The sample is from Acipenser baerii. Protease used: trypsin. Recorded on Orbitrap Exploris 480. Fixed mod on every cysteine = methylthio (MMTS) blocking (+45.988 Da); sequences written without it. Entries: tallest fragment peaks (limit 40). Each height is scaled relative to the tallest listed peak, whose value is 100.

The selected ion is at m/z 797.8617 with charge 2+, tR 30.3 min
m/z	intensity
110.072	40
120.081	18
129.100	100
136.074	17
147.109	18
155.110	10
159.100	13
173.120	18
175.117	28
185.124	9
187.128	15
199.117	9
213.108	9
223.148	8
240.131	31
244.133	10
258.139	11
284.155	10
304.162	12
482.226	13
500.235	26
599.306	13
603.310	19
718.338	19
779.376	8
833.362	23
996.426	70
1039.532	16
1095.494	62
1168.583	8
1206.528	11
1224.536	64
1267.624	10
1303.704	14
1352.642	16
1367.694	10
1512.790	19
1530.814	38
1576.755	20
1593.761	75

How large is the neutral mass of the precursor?
1593.709 Da, i.e. (m/z − 1.00728) × 2.

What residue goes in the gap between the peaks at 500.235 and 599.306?
Taking the difference yields 99.071, in agreement with valine (V), residue mass 99.068.

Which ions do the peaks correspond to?
136.07: imm Y
175.12: y1
304.16: y2
482.23: b4-18
500.24: b4
599.31: b5
603.31: y5
718.34: y6
833.36: y7
996.43: y8
1095.49: y9
1206.53: y10-18
1224.54: y10
1352.64: y11

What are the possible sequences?
(ac)-AEKEVYDDAVEER
P(correct): 99%

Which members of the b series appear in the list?
b4 and b5.